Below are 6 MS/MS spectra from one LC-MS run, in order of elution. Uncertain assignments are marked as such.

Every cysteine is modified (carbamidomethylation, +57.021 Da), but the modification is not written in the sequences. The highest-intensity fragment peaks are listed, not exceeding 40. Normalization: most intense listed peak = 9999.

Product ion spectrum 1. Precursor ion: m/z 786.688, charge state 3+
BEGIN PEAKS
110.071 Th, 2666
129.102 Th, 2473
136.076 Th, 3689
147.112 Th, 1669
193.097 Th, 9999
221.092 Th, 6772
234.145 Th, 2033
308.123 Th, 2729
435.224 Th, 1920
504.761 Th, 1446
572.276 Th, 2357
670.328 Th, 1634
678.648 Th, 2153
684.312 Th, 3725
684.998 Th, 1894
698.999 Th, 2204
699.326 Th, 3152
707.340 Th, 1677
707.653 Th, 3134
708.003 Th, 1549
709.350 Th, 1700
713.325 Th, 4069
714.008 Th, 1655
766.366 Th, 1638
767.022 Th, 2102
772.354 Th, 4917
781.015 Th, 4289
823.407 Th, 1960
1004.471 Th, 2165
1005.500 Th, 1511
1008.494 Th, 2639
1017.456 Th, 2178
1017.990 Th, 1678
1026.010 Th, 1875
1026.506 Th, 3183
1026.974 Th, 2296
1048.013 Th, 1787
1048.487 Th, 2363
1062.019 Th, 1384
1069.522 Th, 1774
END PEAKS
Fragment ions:
m/z 110.071: immonium H
m/z 129.102: y1-H2O
m/z 136.076: immonium Y
m/z 147.112: y1
m/z 193.097: a2
m/z 221.092: b2
m/z 234.145: y2
m/z 308.123: b3
m/z 435.224: y4
m/z 504.761: y9^2
m/z 572.276: y5
m/z 709.350: y6
m/z 1008.494: y9
Peptide matches:
1) GYSPTHREEEYGKNHHNSSK isolated at M+1 | leaning, 70%
2) GYSPTHREEEYGKN(+0.98)HHNSSK | doubtful, 20%
Deamidation and a 13C precursor both add about 1 Da.

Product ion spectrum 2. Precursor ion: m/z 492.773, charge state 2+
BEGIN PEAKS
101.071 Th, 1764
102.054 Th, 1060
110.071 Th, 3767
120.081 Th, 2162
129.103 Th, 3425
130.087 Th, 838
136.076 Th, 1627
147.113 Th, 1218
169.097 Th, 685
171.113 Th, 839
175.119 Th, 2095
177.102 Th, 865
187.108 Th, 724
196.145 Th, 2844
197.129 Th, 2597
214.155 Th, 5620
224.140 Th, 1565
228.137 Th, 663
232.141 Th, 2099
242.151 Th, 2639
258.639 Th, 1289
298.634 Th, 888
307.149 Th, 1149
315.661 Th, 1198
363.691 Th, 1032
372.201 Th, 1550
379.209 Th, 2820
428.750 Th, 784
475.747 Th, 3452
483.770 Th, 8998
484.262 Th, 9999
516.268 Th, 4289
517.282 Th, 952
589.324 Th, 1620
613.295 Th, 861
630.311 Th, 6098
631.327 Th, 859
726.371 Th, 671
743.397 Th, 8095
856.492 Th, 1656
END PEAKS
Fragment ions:
m/z 101.071: a1
m/z 110.071: immonium H
m/z 120.081: immonium F
m/z 175.119: y1
m/z 214.155: a2
m/z 224.140: b2-H2O
m/z 228.137: int LN
m/z 232.141: y2
m/z 242.151: b2
m/z 258.639: y4^2
m/z 307.149: y5-NH3^2
m/z 315.661: y5^2
m/z 363.691: y6-NH3^2
m/z 372.201: y6^2
m/z 379.209: y3
m/z 483.770: precursor-H2O^2
m/z 484.262: precursor-NH3^2
m/z 516.268: y4
m/z 630.311: y5
m/z 726.371: y6-NH3
m/z 743.397: y6
Peptide matches:
1) QLLNHFGR | confident, 99%

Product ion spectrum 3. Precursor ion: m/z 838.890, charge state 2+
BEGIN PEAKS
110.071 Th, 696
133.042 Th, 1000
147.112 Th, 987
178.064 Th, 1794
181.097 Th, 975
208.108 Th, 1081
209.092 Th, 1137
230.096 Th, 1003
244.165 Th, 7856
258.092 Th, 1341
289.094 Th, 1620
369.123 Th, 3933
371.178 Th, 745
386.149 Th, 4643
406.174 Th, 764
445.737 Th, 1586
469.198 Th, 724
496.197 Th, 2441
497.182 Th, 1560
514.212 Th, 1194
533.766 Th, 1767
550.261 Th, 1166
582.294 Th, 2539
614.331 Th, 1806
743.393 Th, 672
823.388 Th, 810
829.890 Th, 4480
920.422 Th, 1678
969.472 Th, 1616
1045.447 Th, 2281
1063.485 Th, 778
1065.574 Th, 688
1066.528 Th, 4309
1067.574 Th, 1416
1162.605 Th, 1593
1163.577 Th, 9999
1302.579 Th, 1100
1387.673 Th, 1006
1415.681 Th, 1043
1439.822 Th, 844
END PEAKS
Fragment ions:
m/z 133.042: immonium C(cam)
m/z 147.112: y1
m/z 208.108: b2-H2O
m/z 209.092: b2-NH3
m/z 230.096: int PC-CO
m/z 244.165: y2
m/z 258.092: int PC
m/z 289.094: int CQ
m/z 369.123: b3-NH3
m/z 386.149: b3
m/z 496.197: b4-H2O
m/z 497.182: b4-NH3
m/z 514.212: b4
m/z 533.766: y9^2
m/z 582.294: y10^2
m/z 614.331: y5
m/z 829.890: precursor-H2O^2
m/z 969.472: y8
m/z 1045.447: b9-H2O
m/z 1066.528: y9
m/z 1163.577: y10
Peptide matches:
1) QPCQPPPQ(+0.98)EPCIPK | confident, 99%

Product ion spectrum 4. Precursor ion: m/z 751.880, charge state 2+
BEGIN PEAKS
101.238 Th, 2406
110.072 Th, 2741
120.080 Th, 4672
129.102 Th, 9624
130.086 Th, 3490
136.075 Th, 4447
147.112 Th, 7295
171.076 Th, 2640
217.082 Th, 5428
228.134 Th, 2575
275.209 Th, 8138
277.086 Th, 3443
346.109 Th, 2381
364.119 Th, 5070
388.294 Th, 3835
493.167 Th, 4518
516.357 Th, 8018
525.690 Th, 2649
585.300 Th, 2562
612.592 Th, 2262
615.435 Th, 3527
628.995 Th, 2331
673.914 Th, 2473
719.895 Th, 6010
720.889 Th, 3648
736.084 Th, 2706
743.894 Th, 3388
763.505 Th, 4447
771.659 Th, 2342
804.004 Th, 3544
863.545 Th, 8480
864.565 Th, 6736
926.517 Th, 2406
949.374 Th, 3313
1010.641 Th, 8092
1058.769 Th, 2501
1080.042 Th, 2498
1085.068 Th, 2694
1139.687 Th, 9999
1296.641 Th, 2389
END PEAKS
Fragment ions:
m/z 120.080: immonium F
m/z 129.102: y1-H2O
m/z 130.086: y1-NH3
m/z 147.112: y1
m/z 217.082: b2
m/z 275.209: y2
m/z 346.109: b3-H2O
m/z 364.119: b3
m/z 388.294: y3
m/z 493.167: b4
m/z 516.357: y4
m/z 863.545: y7
Peptide matches:
1) TDM(+15.99)EFTFVQLKK | confident, 99%

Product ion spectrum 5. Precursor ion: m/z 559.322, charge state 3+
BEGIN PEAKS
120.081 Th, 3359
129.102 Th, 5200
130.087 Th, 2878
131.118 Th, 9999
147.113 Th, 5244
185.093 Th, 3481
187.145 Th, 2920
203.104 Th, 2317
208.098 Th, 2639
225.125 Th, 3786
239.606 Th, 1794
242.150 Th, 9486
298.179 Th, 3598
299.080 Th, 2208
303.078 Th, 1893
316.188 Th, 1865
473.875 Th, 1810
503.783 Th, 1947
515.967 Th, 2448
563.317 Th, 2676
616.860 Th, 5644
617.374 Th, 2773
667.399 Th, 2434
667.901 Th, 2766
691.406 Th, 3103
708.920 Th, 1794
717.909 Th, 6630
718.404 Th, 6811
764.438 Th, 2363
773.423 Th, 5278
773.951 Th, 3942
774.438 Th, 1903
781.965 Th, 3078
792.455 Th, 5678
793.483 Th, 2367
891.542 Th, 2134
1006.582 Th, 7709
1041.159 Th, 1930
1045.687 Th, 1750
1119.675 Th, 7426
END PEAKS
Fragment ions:
m/z 129.102: y1-H2O
m/z 130.087: y1-NH3
m/z 147.113: y1
m/z 225.125: b2-NH3
m/z 242.150: b2
m/z 298.179: int TTL-H2O
m/z 316.188: int TTL
m/z 503.783: y9^2
m/z 616.860: y11^2
m/z 691.406: y6
m/z 717.909: y13^2
m/z 773.423: y14-NH3^2
m/z 774.438: y7-H2O
m/z 792.455: y7
Peptide matches:
1) LQTTLLDVTKSESIK | fairly confident, 90%

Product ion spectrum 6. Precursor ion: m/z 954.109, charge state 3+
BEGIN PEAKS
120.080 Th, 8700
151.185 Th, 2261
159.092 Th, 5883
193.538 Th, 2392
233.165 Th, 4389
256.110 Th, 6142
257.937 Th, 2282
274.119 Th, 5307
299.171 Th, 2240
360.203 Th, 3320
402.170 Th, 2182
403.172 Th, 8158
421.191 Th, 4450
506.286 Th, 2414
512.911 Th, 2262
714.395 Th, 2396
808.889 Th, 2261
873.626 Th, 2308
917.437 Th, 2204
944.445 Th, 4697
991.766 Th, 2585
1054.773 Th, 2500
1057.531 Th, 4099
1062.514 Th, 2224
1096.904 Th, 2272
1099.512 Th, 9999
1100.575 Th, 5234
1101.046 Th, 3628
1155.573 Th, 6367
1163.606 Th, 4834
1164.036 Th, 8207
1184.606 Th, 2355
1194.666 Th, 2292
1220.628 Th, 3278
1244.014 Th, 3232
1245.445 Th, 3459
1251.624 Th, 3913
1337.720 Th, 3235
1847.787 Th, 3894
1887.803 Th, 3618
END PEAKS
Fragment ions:
m/z 120.080: immonium F
m/z 159.092: immonium W
m/z 256.110: b2-H2O
m/z 274.119: b2
m/z 360.203: y3
m/z 403.172: b3-H2O
m/z 421.191: b3
m/z 1099.512: y19^2
m/z 1164.036: y20^2
Peptide matches:
1) WSFLQ(+0.98)GQDSAIFDLGHLYEEYQGR | tentative, 55%
2) other | tentative, 45%

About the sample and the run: Sample source (organism): Homo sapiens. Proteins were cut into peptides with trypsin. Frag. method: HCD.